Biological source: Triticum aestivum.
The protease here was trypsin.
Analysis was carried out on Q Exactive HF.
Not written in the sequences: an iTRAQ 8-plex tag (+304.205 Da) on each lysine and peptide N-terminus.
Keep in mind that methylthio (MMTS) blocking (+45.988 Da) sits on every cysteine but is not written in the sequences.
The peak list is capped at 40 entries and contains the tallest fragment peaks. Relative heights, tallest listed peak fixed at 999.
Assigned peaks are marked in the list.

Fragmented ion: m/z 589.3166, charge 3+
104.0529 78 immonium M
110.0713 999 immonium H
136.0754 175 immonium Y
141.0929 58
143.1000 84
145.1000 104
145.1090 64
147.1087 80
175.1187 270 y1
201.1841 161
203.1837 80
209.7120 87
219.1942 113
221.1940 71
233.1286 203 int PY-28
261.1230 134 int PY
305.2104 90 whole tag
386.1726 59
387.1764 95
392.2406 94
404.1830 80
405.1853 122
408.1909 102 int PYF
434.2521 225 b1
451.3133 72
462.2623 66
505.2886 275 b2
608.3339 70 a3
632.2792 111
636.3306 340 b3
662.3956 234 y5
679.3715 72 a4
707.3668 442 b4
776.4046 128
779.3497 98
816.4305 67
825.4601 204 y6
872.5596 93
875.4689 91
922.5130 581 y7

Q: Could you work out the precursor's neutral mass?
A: The m/z less the proton mass (1.00728), all multiplied by 3, is 1764.928 Da.

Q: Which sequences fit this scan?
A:
1. EAMAHPYFLQVR: very high, 99%

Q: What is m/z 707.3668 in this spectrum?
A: Peak at m/z 707.3668, assigned b4: the first 4 residues (EAMA), charge 1+.

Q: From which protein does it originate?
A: Casein kinase II subunit alpha (CFC21_067787, A0A9R1H8G6), residues 360 to 371 (other genes whose proteins hold it: 8).

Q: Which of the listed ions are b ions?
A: b1, b2, b3 and b4.

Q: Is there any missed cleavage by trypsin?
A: No missed cleavages.